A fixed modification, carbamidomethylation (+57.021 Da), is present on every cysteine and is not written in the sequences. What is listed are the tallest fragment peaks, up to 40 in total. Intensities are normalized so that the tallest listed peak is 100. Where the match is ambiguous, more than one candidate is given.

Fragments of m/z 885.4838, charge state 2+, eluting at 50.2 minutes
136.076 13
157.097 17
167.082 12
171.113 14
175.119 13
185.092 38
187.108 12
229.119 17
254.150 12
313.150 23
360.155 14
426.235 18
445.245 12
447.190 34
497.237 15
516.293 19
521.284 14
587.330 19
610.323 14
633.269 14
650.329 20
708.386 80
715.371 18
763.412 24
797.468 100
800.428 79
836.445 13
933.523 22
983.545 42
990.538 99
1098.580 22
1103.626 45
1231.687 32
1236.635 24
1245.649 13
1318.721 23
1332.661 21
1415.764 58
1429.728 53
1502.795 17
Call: VAPSPSGAIGGLLEQFAR (almost certain)
Modified residues: none | Elemental formula: C79H128N22O24 | Intensity explained: 58% | Protein: Phosphatidylinositol-3,5-bisphosphate 3-phosphatase MTMR14 (MTMR14, Q8NCE2) | Precursor neutral mass: 1768.953 Da | Order not shown by the fragments: V1-A2, G7-A8, G11-L12, Q15-A17
Peak assignments:
m/z 175.12: y1
m/z 521.28: y4
m/z 650.33: y5
m/z 763.41: y6
m/z 933.52: y8
m/z 990.54: y9
m/z 1103.63: y10
m/z 1231.69: y12
m/z 1318.72: y13
m/z 1415.76: y14
m/z 708.39: y14 2+
m/z 1502.80: y15
m/z 800.43: y16 2+
m/z 171.11: b2
m/z 157.10: int PS-CO
m/z 167.08: int PS-H2O
m/z 185.09: int PS
m/z 313.15: int PSGA
m/z 426.24: int PSGAI
m/z 497.24: int PSPSGA

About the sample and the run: This one is from Homo sapiens. Conditions of this sample: run type: fraction series; strain: Hep3B; material: cells; health: hepatocellular carcinoma; method: Q Exactive, data-dependent LC-MS/MS; fraction: fraction 18. MS2 fragmentation method: HCD.